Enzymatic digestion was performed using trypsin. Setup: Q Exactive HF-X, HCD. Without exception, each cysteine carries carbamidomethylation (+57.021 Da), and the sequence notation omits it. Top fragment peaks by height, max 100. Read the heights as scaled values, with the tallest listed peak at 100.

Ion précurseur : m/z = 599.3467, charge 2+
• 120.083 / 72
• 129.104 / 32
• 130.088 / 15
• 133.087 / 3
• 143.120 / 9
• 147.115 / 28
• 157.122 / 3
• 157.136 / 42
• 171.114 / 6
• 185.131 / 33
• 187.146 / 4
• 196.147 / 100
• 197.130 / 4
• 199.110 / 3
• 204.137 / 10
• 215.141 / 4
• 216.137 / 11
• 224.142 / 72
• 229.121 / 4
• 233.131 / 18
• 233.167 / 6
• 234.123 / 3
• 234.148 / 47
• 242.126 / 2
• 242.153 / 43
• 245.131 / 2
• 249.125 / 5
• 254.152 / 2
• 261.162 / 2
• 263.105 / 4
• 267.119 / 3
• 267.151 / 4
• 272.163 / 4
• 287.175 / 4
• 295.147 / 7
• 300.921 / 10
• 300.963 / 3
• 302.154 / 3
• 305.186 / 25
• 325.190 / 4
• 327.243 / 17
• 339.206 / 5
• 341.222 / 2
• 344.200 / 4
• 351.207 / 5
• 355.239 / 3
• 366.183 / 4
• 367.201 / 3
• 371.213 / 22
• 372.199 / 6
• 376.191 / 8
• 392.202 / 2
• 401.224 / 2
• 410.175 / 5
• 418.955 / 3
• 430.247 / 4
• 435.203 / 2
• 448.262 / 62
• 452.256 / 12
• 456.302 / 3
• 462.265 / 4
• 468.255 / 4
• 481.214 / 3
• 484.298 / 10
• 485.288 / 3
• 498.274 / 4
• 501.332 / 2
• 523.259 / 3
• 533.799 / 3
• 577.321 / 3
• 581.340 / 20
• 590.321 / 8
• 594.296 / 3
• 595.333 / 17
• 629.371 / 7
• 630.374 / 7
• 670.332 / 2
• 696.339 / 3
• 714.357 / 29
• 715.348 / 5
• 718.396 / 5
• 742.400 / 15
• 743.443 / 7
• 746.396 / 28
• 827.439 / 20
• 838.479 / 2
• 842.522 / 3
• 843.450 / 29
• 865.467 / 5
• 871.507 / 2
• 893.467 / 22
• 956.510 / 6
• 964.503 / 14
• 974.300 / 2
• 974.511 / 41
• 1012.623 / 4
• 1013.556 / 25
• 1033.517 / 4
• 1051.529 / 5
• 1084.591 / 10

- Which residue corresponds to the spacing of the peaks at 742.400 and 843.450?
  The residue matching the gap of 101.050 is threonine (T), residue mass 101.048.

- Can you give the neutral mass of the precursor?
  Multiplying (m/z − 1.00728) by 2 gives a neutral mass of 1196.679 Da.

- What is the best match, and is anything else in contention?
  LAGLTFFPFGK
Posterior probability: 0.99
Close rivals: none found

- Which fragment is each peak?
  120.083 -> immonium F | 129.104 -> y1-H2O | 130.088 -> y1-NH3 | 143.120 -> internal GL-CO | 147.115 -> y1 | 157.136 -> a2 | 171.114 -> internal GL | 185.131 -> b2 | 187.146 -> internal LT-CO | 197.130 -> internal LT-H2O | 204.137 -> y2 | 215.141 -> internal LT | 224.142 -> b3-H2O | 242.153 -> b3 | 245.131 -> internal FP | 249.125 -> internal TF | 254.152 -> internal GLT-H2O | 267.151 -> internal FF-CO | 272.163 -> internal GLT | 295.147 -> internal FF | 302.154 -> internal PFG | 327.243 -> a4 | 351.207 -> y3 | 355.239 -> b4 | 392.202 -> internal FFP | 430.247 -> y4-H2O | 448.262 -> y4 | 498.274 -> y9-H2O 2+ | 533.799 -> y10-H2O 2+ | 595.333 -> y5 | 742.400 -> y6 | 843.450 -> y7 | 1013.556 -> y9 | 1084.591 -> y10

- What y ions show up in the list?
  y1, y2, y3, y4, y5, y6, y7, y9 and y10.

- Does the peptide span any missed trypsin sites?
  Missed cleavages: none.

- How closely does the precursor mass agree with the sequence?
  Theoretical m/z 599.3370; mass error +16.2 ppm.